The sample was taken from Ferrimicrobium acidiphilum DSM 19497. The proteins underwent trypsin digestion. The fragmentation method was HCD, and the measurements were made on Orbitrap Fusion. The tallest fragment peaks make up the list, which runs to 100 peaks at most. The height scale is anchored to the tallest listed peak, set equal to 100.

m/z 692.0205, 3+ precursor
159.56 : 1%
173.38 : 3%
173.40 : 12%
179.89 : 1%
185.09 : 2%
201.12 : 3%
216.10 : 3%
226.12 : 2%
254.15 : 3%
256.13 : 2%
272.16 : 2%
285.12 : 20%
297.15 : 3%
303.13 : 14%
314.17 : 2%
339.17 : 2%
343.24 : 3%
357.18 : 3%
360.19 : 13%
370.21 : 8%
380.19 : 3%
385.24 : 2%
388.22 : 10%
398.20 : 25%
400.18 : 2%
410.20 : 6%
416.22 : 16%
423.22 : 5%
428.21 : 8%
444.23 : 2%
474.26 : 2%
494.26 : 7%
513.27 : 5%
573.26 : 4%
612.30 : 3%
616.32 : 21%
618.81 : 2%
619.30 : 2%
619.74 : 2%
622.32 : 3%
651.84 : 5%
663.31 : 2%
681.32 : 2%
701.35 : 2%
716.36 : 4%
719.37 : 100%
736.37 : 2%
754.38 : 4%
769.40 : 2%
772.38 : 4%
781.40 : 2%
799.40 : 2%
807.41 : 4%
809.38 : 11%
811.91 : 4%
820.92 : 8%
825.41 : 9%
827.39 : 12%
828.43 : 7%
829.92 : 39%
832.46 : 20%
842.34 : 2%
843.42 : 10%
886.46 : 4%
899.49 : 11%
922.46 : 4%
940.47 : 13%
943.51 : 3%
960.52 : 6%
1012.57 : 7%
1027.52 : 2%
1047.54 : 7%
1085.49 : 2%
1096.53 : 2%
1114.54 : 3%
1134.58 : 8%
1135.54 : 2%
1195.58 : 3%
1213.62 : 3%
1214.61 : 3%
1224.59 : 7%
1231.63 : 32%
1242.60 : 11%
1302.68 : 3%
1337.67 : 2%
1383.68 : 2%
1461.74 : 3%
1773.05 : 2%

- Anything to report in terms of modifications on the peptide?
  No.

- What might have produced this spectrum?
  SGGTIPTGTAPSSQLPQAFEK
Estimated probability: 0.99

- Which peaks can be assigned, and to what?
  y3: 423.22
y4: 494.26
y5: 622.32
y6: 719.37
y6 2+: 360.19
y7: 832.46
y8: 960.52
y9: 1047.54
y10: 1134.58
y11: 1231.63
y11 2+: 616.32
y12: 1302.68
y12 2+: 651.84
y15 2+: 781.40
y16 2+: 829.92
y17 2+: 886.46
b4: 303.13
b5: 416.22
b6: 513.27
b9: 772.38
b10: 843.42
b11: 940.47
b13: 1114.54
b14: 1242.60
y11-H2O: 1213.62
y11-NH3: 1214.61
y16-H2O 2+: 820.92
b4-H2O: 285.12
b5-H2O: 398.20
b9-H2O: 754.38
b10-H2O: 825.41
b11-H2O: 922.46
b13-H2O: 1096.53
b14-H2O: 1224.59
b15-H2O: 1337.67
a5: 388.22
int PS: 185.09
int SQ: 216.10
int PQ: 226.12
int GTI-H2O: 254.15
int PTG: 256.13
int GTI: 272.16
int PQA: 297.15
int PTGT: 357.18
int PTGTA: 428.21
int PQAF: 444.23
int PQAFE: 573.26

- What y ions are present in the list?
  y3, y4, y5, y6, y7, y8, y9, y10, y11, y12, y15, y16 and y17.

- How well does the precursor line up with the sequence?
  Computed m/z 692.0199, giving +0.9 ppm error.

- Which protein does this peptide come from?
  Pseudomonalisin (pcp3, A0A0D8FWC4), residues 222 to 242.

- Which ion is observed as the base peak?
  The m/z 719.37 peak is y6, meaning the last 6 residues (PQAFEK), charge 1+.